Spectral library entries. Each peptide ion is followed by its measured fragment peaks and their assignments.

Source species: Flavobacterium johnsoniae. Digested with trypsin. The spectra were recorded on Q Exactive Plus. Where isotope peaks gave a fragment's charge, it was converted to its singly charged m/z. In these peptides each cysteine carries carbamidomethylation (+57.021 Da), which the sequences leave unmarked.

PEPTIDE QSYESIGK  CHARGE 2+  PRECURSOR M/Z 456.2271
70.066	97	?
70.245	102	?
72.081	159	?
74.061	91	?
83.061	70	?
84.045	263	E-H2O immonium
84.081	776	K-NH3 immonium
86.097	420	L/I immonium
97.745	51	?
101.071	408	a1
102.055	128	E immonium
110.072	46	?
120.081	640	?
126.055	116	?
128.070	69	?
129.103	479	y1-H2O
130.086	324	y1-NH3
136.076	999	Y immonium
147.112	483	y1
171.076	112	?
173.128	52	?
186.123	195	y2-H2O
188.211	56	?
198.087	70	b2-H2O
199.072	51	b2-NH3
204.134	891	y2
219.149	149	?
294.181	84	?
316.127	68	?
317.218	142	y3
334.140	76	?
361.188	59	?
404.249	350	y4
490.194	66	b4-H2O
515.279	154	y5-H2O
533.293	272	y5
545.288	124	?
559.213	92	?
577.220	39	b5-H2O
577.259	41	?
696.350	180	y6
783.382	62	y7
856.242	120	?
874.254	196	?
893.435	953	?
How sure: 99%